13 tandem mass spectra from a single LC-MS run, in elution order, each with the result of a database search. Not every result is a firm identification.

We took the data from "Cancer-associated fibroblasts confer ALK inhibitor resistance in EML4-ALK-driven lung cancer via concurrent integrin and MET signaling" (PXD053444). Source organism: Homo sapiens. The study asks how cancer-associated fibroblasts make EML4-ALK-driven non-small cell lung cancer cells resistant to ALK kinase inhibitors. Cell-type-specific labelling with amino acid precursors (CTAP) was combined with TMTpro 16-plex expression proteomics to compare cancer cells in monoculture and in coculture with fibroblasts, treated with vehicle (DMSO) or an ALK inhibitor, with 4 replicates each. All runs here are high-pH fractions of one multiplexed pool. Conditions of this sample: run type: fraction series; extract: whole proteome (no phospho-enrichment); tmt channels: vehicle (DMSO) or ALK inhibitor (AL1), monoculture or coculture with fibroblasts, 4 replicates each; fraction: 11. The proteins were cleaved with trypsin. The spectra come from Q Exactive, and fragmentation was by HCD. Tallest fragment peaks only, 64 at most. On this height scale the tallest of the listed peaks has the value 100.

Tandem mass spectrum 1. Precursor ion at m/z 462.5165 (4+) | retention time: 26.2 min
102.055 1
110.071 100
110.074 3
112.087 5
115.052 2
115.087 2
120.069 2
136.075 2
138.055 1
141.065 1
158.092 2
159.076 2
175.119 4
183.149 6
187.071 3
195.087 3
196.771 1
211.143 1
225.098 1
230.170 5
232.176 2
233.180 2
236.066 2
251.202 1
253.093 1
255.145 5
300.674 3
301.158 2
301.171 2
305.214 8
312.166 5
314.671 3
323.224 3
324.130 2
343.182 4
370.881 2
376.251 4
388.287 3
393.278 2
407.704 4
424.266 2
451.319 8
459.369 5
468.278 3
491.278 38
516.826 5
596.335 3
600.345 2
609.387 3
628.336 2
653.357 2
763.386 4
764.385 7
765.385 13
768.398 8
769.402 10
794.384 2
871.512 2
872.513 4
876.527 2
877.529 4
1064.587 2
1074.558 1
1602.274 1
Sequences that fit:
1. [+304.2071]-ADHGEPIGRGTK[+304.2071] picked at isotope +1 (99%)
Theoretical neutral mass: 1845.0354 Da
Intensity explained: 61%
Bonds covered: 7 of 11
Fragment ions:
* 102.055 = E immonium
* 110.071 = H immonium
* 112.087 = R-NH3 immonium
* 141.065 = int GT-H2O
* 159.076 = int GT
* 183.149 = int PI-CO
* 187.071 = int GE
* 195.087 = int HG
* 211.143 = int PI
* 225.098 = int DH-CO
* 253.093 = int DH
* 305.214 = cleaved tag
* 314.671 = b3^2
* 324.130 = int HGE
* 343.182 = b4^2
* 376.251 = b1
* 407.704 = b5^2
* 424.266 = int PIGR
* 451.319 = y1
* 491.278 = b2
* 516.826 = y7^2
* 600.345 = a3
* 609.387 = y3
* 628.336 = b3

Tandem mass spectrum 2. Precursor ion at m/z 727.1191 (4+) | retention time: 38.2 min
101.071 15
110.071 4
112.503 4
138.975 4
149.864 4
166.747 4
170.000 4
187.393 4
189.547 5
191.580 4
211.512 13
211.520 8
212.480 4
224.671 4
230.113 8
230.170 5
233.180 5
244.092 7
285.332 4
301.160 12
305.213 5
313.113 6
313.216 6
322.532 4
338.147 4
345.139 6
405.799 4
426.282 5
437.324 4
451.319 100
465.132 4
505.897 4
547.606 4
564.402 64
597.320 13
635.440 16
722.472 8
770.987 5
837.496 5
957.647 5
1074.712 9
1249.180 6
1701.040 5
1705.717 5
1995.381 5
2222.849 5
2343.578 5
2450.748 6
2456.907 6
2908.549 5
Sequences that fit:
1. [+304.2071]-YEPRSHMM[+15.9949]DVQGSTQDSAIK[+304.2071] picked at isotope +1 (45%)
2. [+304.2071]-YEPRSHM[+15.9949]MDVQGSTQDSAIK[+304.2071] picked at isotope +1 (35%)
Source protein: Protein disulfide-isomerase A4 (PDIA4, P13667)
Protein positions: 367-386
Fragment ions under the best match:
* 101.071 = Q immonium
* 110.071 = H immonium
* 230.113 = int TQ
* 244.092 = int QD
* 305.213 = cleaved tag
* 345.139 = int TQD
* 451.319 = y1
* 564.402 = y2
* 597.320 = b2
* 635.440 = y3
* 722.472 = y4
* 837.496 = y5

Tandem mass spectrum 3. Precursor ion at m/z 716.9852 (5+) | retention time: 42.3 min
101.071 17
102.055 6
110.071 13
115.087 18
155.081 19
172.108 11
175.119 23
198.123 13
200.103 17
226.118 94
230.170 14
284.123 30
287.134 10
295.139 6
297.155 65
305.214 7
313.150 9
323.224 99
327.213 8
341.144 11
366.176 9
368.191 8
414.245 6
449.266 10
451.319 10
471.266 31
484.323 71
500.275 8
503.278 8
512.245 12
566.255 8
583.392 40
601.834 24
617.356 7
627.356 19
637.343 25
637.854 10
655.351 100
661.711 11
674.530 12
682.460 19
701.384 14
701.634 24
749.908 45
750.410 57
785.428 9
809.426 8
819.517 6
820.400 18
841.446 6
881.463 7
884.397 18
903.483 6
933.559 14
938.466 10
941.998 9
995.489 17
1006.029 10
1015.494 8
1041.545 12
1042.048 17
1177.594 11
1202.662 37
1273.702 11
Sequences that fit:
1. [+304.2071]-RVASGPSPGEGISPQSAQAPQAPGDNHVVPVLR picked at isotope +1 (90%)
Theoretical neutral mass: 3578.8878 Da
Intensity explained: 55%
Bonds covered: 13 of 32
Source protein: Major vault protein (MVP, Q14764)
Protein positions: 861-893
Fragment ions:
* 101.071 = Q immonium
* 102.055 = E immonium
* 110.071 = H immonium
* 175.119 = y1
* 226.118 = int APG
* 284.123 = int PGE
* 287.134 = int QSA
* 295.139 = int SPQ-H2O
* 297.155 = int QAP
* 305.214 = cleaved tag
* 313.150 = int SPQ
* 341.144 = int PGEG
* 368.191 = int AQAP
* 484.323 = y4
* 500.275 = y14^3
* 512.245 = int PQSAQ
* 566.255 = int PQAPGD
* 583.392 = y5
* 601.834 = y11^2
* 682.460 = y6
* 701.384 = y13^2
* 749.908 = y14^2
* 750.410 = b13^2
* 785.428 = y15^2
* 819.517 = y7
* 933.559 = y8
* 941.998 = b17^2
* 1006.029 = b18^2
* 1041.545 = b19^2
* 1042.048 = b19^2+i
* 1202.662 = y11
* 1273.702 = y12

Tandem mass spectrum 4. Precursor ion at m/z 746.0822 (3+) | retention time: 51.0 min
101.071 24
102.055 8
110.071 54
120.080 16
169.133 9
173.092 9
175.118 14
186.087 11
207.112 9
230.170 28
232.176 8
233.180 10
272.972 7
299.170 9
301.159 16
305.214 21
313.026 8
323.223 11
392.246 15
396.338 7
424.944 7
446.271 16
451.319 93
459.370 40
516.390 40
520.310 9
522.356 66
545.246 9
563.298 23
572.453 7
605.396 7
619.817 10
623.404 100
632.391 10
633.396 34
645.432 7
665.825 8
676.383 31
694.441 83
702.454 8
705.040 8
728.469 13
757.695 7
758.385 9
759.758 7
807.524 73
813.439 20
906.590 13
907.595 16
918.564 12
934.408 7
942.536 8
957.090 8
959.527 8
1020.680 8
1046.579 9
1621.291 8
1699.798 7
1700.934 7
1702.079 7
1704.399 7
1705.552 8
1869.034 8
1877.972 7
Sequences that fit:
1. [+304.2071]-EELHQDC[+57.0215]LVLATAK[+304.2071] picked at isotope +1 (99%)
Theoretical neutral mass: 2234.2226 Da
Intensity explained: 54%
Bonds covered: 9 of 13
Source protein: Gem-associated protein 5 (GEMIN5, Q8TEQ6)
Protein positions: 861-874
Fragment ions:
* 101.071 = Q immonium
* 102.055 = E immonium
* 110.071 = H immonium
* 173.092 = int AT
* 305.214 = cleaved tag
* 451.319 = y1
* 522.356 = y2
* 563.298 = b2
* 605.396 = y3-H2O
* 623.404 = y3
* 676.383 = b3
* 694.441 = y4
* 807.524 = y5
* 813.439 = b4
* 906.590 = y6
* 907.595 = y6+i

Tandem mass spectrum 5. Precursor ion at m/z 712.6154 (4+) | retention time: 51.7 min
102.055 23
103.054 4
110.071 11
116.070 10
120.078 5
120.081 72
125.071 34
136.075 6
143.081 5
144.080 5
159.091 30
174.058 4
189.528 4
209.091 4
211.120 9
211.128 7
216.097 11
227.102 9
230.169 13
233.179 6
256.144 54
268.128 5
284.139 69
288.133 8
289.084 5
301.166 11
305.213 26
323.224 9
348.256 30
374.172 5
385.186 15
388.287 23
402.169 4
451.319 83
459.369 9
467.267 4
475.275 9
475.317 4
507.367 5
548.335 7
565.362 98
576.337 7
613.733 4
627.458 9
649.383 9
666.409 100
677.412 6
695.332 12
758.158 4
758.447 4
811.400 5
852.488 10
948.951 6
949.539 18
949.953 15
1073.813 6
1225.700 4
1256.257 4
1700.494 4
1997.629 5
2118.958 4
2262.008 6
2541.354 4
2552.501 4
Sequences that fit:
1. [+304.2071]-RDRDDNSVVGSDFEPWTNK[+304.2071] picked at isotope +2 (90%)
Theoretical neutral mass: 2844.4288 Da
Intensity explained: 67%
Bonds covered: 6 of 18
Source protein: VPS35 endosomal protein-sorting factor-like (VPS35L, Q7Z3J2)
Protein positions: 102-120
Fragment ions:
* 102.055 = E immonium
* 120.081 = F immonium
* 159.091 = W immonium
* 209.091 = int EP-H2O
* 216.097 = int TN
* 227.102 = int EP
* 256.144 = int PW-CO
* 284.139 = int PW
* 288.133 = int WT
* 305.213 = cleaved tag
* 374.172 = int FEP
* 385.186 = int PWT
* 451.319 = y1
* 475.275 = y5^2
* 548.335 = y2-NH3
* 565.362 = y2
* 576.337 = b2
* 649.383 = y3-NH3
* 666.409 = y3
* 852.488 = y4
* 948.951 = b14^2
* 949.539 = y5

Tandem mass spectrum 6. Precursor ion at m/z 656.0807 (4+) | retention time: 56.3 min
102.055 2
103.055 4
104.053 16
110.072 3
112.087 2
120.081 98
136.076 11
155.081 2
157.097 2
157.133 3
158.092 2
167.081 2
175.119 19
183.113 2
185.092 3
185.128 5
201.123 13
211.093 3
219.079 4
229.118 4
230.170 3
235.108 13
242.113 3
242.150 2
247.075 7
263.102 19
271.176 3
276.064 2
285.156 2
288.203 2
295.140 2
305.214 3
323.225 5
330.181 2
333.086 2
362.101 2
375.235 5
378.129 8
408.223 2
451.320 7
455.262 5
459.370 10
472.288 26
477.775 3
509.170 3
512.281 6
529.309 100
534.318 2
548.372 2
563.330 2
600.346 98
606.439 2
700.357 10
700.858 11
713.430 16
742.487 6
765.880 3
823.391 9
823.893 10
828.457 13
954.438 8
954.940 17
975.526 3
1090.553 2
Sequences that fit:
1. [+304.2071]-REHINLGC[+57.0215]DMDFDIAGPSIR picked at isotope +1 (99%)
Theoretical neutral mass: 2619.2858 Da
Intensity explained: 91%
Bonds covered: 13 of 19
Source protein: Non-selective voltage-gated ion channel VDAC1 (VDAC1, P21796)
Protein positions: 120-139
Fragment ions:
* 102.055 = E immonium
* 104.053 = M immonium
* 110.072 = H immonium
* 112.087 = R-NH3 immonium
* 120.081 = F immonium
* 155.081 = int GP
* 157.097 = int PS-CO
* 157.133 = int IA-CO
* 158.092 = y1-NH3
* 167.081 = int PS-H2O
* 175.119 = y1
* 183.113 = int SI-H2O
* 185.092 = int PS
* 185.128 = int IA
* 201.123 = int SI
* 219.079 = int DM-CO
* 229.118 = int DI
* 235.108 = int DF-CO
* 242.113 = int GPS
* 242.150 = int IAG
* 247.075 = int DM
* 263.102 = int DF
* 271.176 = y2-NH3
* 276.064 = int C[+57.0215]D
* 285.156 = int NLG
* 288.203 = y2
* 305.214 = cleaved tag
* 333.086 = int GC[+57.0215]D
* 362.101 = int DMD
* 375.235 = y3
* 378.129 = int DFD
* 455.262 = y4-NH3
* 472.288 = y4
* 477.775 = b5^2
* 509.170 = int DMDF
* 512.281 = y5-NH3
* 529.309 = y5
* 534.318 = b6^2
* 600.346 = y6
* 700.357 = b9^2
* 700.858 = b9^2+i
* 713.430 = y7
* 765.880 = b10^2
* 823.391 = b11^2
* 823.893 = b11^2+i
* 828.457 = y8
* 954.438 = b13^2
* 954.940 = b13^2+i
* 975.526 = y9
* 1090.553 = y10

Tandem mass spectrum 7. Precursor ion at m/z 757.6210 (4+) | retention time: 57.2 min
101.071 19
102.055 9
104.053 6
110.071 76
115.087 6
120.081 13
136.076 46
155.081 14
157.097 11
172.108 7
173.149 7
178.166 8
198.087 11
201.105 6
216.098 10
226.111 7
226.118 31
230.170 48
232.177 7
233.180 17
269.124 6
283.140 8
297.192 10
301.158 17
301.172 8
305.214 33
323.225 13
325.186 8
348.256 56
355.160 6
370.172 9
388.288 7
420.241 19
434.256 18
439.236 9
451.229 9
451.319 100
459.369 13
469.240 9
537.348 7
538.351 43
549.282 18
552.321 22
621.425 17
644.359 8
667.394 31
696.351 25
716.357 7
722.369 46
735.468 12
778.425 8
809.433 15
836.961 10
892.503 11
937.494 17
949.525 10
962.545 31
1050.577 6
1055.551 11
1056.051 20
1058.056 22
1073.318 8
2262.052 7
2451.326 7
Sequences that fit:
1. [+304.2071]-EDFLQLHEDWHYC[+57.0215]GPQESK[+304.2071] picked at isotope +1 (99%)
Theoretical neutral mass: 3025.4526 Da
Intensity explained: 46%
Bonds covered: 12 of 18
Source protein: Ribonucleases P/MRP protein subunit POP1 (POP1, Q99575)
Protein positions: 881-899
Fragment ions:
* 101.071 = Q immonium
* 102.055 = E immonium
* 110.071 = H immonium
* 120.081 = F immonium
* 136.076 = Y immonium
* 283.140 = int GPQ
* 305.214 = cleaved tag
* 355.160 = int PQE
* 434.256 = b1
* 451.319 = y1
* 538.351 = y2
* 549.282 = b2
* 667.394 = y3
* 696.351 = b3
* 716.357 = b9^2
* 778.425 = y4-NH3
* 809.433 = b4
* 892.503 = y5
* 937.494 = b5
* 949.525 = y6
* 1050.577 = b6

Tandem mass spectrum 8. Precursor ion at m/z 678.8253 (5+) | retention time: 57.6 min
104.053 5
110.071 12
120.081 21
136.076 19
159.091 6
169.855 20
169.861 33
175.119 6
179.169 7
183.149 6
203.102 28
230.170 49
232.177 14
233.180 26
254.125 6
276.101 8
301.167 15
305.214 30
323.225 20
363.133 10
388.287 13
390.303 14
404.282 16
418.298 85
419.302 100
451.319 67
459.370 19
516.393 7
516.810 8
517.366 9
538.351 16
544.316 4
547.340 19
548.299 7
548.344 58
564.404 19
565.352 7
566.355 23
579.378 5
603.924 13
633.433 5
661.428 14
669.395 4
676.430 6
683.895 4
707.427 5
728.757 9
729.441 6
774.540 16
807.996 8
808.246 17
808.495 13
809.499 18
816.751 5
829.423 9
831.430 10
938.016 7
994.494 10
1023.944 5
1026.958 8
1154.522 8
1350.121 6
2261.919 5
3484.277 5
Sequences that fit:
1. [+304.2071]-VISSANRAVVGVVAGGGRIDK[+304.2071]PILK[+304.2071] picked at isotope +1 (90%)
Theoretical neutral mass: 3388.0864 Da
Intensity explained: 17%
Bonds covered: 8 of 24
Source protein: Large ribosomal subunit protein uL2 (RPL8, P62917)
Protein positions: 157-181
Fragment ions:
* 305.214 = cleaved tag
* 404.282 = b1
* 451.319 = y1
* 516.810 = b7^2
* 517.366 = b2
* 564.404 = y2
* 603.924 = y5^2
* 729.441 = b12^2
* 774.540 = y4

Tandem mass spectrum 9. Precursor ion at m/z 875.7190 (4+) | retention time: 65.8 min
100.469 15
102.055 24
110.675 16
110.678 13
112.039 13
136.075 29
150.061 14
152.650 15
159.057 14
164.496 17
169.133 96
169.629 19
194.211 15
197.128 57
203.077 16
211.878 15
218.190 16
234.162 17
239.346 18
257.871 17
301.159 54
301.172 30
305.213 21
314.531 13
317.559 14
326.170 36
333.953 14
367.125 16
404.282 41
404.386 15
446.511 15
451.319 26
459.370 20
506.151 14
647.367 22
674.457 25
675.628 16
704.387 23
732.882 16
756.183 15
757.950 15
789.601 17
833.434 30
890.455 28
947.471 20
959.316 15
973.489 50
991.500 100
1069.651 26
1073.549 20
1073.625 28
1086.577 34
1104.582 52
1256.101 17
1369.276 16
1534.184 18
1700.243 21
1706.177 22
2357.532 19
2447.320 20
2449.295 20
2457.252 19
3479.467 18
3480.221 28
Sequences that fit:
1. [+304.2071]-VENGEGTIPVESSDIVPTWDGIRLGERLR picked at isotope +1 (90%)
Theoretical neutral mass: 3497.8439 Da
Intensity explained: 31%
Bonds covered: 8 of 28
Source protein: Double-stranded RNA-specific adenosine deaminase (ADAR, P55265)
Protein positions: 1004-1032
Fragment ions:
* 102.055 = E immonium
* 305.213 = cleaved tag
* 326.170 = int PVE
* 404.282 = b1
* 647.367 = b3
* 704.387 = b4
* 833.434 = b5
* 890.455 = b6
* 973.489 = b7-H2O
* 991.500 = b7
* 1069.651 = y9
* 1086.577 = b8-H2O
* 1104.582 = b8

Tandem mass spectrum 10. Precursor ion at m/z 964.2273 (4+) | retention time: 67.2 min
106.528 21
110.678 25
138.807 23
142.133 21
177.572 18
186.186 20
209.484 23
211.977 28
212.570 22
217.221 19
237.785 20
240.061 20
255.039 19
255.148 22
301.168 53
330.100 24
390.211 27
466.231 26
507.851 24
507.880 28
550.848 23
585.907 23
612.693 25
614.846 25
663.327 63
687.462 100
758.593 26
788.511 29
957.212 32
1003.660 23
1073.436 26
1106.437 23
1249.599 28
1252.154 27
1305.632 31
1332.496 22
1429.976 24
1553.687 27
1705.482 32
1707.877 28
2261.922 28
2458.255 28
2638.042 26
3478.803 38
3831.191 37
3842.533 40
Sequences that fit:
1. [+304.2071]-GGEDLRQDQRVEQLFQVMN[+0.9840]GILAQDSAC[+57.0215]SQR (50%)
Fragment ions:
* 390.211 = y3
* 663.327 = b4
* 1305.632 = y12

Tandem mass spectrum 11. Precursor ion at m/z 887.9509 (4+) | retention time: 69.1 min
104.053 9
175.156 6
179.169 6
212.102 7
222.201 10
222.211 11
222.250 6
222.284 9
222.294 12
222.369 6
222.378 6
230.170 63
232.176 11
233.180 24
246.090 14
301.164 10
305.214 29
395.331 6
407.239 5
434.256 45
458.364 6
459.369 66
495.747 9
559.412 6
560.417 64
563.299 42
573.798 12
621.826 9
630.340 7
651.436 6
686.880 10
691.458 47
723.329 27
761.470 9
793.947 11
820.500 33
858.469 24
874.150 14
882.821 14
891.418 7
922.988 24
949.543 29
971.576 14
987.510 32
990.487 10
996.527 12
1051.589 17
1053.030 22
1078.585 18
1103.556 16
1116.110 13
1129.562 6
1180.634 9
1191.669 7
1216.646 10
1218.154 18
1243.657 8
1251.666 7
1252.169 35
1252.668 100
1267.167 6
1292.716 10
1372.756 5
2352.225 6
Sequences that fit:
1. [+304.2071]-EYM[+15.9949]QC[+57.0215]VTAVDGEWLAELGPMFYSVK[+304.2071] picked at isotope +1 (15%)
2. [+304.2071]-EEDPGHALEETPPSSGAAGSTTSTGK[+304.2071]NRR picked at isotope +1 (15%)
Fragment ions under the best match:
* 104.053 = M immonium
* 305.214 = cleaved tag
* 434.256 = b1
* 922.988 = y13^2
* 987.510 = y14^2
* 1078.585 = y6

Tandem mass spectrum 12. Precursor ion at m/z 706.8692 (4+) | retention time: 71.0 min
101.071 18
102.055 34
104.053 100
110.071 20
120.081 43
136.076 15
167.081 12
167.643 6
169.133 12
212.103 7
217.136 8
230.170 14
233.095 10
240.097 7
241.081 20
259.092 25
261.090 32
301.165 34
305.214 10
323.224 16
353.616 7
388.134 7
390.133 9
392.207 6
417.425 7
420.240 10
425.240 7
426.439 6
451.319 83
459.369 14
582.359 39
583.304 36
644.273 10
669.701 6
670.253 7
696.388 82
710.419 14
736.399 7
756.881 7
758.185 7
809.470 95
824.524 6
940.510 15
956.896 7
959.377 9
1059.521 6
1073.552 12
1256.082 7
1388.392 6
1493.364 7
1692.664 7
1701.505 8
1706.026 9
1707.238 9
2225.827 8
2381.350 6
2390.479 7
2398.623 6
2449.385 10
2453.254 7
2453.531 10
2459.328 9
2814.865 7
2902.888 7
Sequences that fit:
1. [+304.2071]-DYLLMEEEFIRNQEQMK[+304.2071] (99%)
Theoretical neutral mass: 2823.4432 Da
Precursor mass error: +1.6 ppm
Intensity explained: 64%
Bonds covered: 8 of 16
Source protein: 26S proteasome regulatory subunit 4 (PSMC1, P62191)
Protein positions: 70-86
Fragment ions:
* 101.071 = Q immonium
* 102.055 = E immonium
* 104.053 = M immonium
* 120.081 = F immonium
* 136.076 = Y immonium
* 233.095 = int ME-CO
* 241.081 = int EE-H2O
* 259.092 = int EE
* 261.090 = int ME
* 305.214 = cleaved tag
* 388.134 = int EEE
* 390.133 = int MEE
* 420.240 = b1
* 451.319 = y1
* 582.359 = y2
* 583.304 = b2
* 696.388 = b3
* 710.419 = y3
* 809.470 = b4
* 940.510 = b5

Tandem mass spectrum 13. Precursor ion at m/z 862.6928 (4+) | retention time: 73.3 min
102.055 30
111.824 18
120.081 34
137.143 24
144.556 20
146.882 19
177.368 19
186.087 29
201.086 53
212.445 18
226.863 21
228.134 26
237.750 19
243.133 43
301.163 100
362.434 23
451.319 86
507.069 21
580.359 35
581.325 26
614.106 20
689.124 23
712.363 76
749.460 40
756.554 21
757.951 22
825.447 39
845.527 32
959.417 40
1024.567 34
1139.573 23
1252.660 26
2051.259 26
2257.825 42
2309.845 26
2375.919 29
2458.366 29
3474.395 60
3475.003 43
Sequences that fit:
1. [+304.2071]-FEMLNAELEENQELANSRMAELEK[+304.2071] picked at isotope +1 (90%)
Theoretical neutral mass: 3445.7355 Da
Intensity explained: 31%
Bonds covered: 8 of 23
Source protein: E3 ubiquitin-protein ligase BRE1B (RNF40, O75150)
Protein positions: 332-355
Fragment ions:
* 102.055 = E immonium
* 120.081 = F immonium
* 451.319 = y1
* 580.359 = y2
* 581.325 = b2
* 712.363 = b3
* 825.447 = b4
* 1024.567 = y6
* 1139.573 = b7
* 1252.660 = b8